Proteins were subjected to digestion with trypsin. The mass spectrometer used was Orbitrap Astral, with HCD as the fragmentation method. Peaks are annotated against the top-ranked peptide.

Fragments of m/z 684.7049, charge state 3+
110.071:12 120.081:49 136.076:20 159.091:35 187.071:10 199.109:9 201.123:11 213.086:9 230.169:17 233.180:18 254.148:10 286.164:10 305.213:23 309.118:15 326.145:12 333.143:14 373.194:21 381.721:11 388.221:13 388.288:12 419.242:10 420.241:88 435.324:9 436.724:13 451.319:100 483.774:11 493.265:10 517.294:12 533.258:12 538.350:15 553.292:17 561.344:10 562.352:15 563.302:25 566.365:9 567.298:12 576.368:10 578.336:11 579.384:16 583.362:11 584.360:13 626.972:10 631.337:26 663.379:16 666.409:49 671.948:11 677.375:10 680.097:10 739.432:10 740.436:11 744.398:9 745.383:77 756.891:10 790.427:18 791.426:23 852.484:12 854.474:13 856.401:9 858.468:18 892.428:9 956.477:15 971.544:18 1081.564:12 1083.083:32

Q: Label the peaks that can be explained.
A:
m/z 159.091: W immonium
m/z 305.213: whole tag
m/z 326.145: internal PNN
m/z 420.241: b1
m/z 451.319: y1
m/z 517.294: b2
m/z 562.352: y2-17
m/z 579.384: y2
m/z 631.337: b3
m/z 666.409: y3
m/z 745.383: b4
m/z 852.484: y4
m/z 858.468: b5
m/z 971.544: b6
m/z 1081.564: y6

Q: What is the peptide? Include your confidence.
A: [TMTpro]-DPNNLLNDWSQK[TMTpro]
Confidence in the match: very strong
Other contenders: none

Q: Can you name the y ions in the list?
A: y1, y2, y3, y4 and y6.